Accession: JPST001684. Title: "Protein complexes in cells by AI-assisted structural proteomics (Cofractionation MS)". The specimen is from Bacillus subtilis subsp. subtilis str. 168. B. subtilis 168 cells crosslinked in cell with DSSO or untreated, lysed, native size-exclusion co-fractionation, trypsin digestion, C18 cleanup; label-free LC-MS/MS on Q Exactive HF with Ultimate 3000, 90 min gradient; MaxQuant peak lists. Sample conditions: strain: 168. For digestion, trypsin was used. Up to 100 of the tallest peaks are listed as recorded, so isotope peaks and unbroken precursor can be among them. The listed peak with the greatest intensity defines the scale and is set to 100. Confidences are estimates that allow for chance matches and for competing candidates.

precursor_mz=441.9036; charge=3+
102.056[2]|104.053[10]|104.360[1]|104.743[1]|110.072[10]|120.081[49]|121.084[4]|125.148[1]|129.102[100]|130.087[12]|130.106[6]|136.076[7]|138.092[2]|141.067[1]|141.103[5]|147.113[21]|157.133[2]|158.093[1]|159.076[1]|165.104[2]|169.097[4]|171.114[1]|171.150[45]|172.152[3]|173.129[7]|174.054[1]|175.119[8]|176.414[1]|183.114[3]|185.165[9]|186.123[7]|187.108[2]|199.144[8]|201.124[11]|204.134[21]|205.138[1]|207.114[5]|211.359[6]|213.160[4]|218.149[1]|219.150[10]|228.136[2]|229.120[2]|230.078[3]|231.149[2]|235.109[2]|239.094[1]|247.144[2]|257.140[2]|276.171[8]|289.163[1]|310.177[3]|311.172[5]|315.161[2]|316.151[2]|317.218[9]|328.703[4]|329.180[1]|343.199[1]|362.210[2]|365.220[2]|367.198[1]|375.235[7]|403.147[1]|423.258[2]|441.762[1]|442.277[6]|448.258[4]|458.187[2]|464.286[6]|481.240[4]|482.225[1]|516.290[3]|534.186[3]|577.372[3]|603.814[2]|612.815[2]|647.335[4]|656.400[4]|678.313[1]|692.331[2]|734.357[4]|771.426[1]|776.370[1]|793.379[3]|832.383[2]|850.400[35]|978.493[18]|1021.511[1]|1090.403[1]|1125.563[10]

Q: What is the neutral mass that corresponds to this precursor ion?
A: Neutral mass: 1322.689 Da; formula: (m/z − 1.00728) × 3.

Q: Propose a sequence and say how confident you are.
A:
* VVFKGTEDMIGK | almost certain

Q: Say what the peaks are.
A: 129.102 y1-H2O+, 120.081 immonium F, 171.150 a2+, 850.400 y8+, 147.113 y1+, 204.134 y2+, 978.493 y9+, 130.087 y1-NH3+, 104.053 immonium M, 1125.563 y10+, 219.150 int(VF-CO), 317.218 y3+, 276.171 int(FK), 199.144 b2+, 186.123 y2-H2O+, 130.106 y1-H2O+ M+1, 448.258 y4+, 121.084 immonium F M+1, 481.240 y9-NH3++, 793.379 y7+, 172.152 a2+ M+1, 832.383 y8-H2O+, 612.815 y11++, 187.108 y2-NH3+, 102.056 immonium E, 247.144 int(VF), 692.331 y6+, 603.814 y11-H2O++, 171.114 int(IG), 205.138 y2+ M+1, 403.147 int(GTED), 159.076 int(GT), 141.067 int(GT-H2O)